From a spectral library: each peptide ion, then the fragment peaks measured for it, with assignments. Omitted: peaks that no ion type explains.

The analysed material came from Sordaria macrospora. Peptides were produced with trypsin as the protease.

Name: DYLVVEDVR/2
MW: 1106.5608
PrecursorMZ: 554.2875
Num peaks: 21
86.097 342 imm. L/I
88.040 40 a1
136.076 143 imm. Y
175.119 109 y1
185.165 153 LV-CO internal
213.160 63 LV internal
251.103 999 a2
257.162 24 y2-NH3
274.187 736 y2
277.154 25 YL internal
279.098 832 b2
344.144 24 VED internal
364.187 22 a3
389.215 80 y3
392.181 320 b3
443.216 21 VVED internal
491.253 45 b4
518.257 139 y4
617.326 757 y5
716.394 704 y6
829.479 355 y7
Confidence: 0.99

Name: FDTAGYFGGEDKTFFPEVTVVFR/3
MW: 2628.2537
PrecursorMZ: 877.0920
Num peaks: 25
199.107 22 PE-CO internal
227.102 66 PE internal
235.108 44 a2
263.103 138 b2
322.186 24 y2
326.170 27 PEV internal
346.139 79 b3-H2O
364.150 69 b3
417.175 27 b4-H2O
421.255 39 y3
520.324 30 y4
621.373 135 y5
637.263 41 b6-H2O
655.276 32 b6
720.440 171 y6
849.480 68 y7
914.457 30 y16++
946.535 999 y8
1093.604 316 y9
1098.035 27 y19++
1240.674 124 y10
1341.716 185 y11
1469.808 23 y12
1974.993 234 y17
2266.110 88 y20
Confidence: 0.99

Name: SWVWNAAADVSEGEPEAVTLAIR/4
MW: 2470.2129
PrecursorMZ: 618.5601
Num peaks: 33
175.119 82 y1
187.071 93 AD internal
187.108 53 VS internal
189.088 29 SE-CO internal
199.108 107 EP-CO internal
217.082 106 SE internal
227.103 242 EP internal
246.124 171 a2
274.121 324 b2
288.203 56 y2
298.140 178 PEA internal
359.240 197 y3
372.168 38 WNA internal
373.185 131 b3
397.208 60 PEAV internal
400.199 29 VWN internal
403.145 38 SEGE internal
471.232 25 VWNA internal
472.323 205 y4
559.259 31 b4
573.372 618 y5
672.441 292 y6
673.307 65 b5
726.333 49 b6-H2O
727.320 73 b6-NH3
743.476 400 y7
744.342 133 b6
797.369 25 b7-H2O
815.381 89 b7
872.519 172 y8
969.576 999 y9
1001.441 111 b9
1155.648 100 y11
Confidence: 0.99

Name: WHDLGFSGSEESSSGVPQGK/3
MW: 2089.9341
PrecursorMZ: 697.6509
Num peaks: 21
147.112 93 y1
204.134 97 y2
226.118 142 PQ internal
324.144 82 b2
325.186 96 VPQ internal
411.233 86 y4-H2O
429.245 999 y4
439.172 61 b3
585.334 173 y6
672.367 195 y7
756.347 154 b6
759.400 160 y8
843.379 77 b7
846.428 202 y9
900.400 101 b8
969.419 113 b9-H2O
975.473 90 y10
987.429 87 b9
1098.465 104 b10-H2O
1116.472 101 b10
1245.510 57 b11
Confidence: 0.98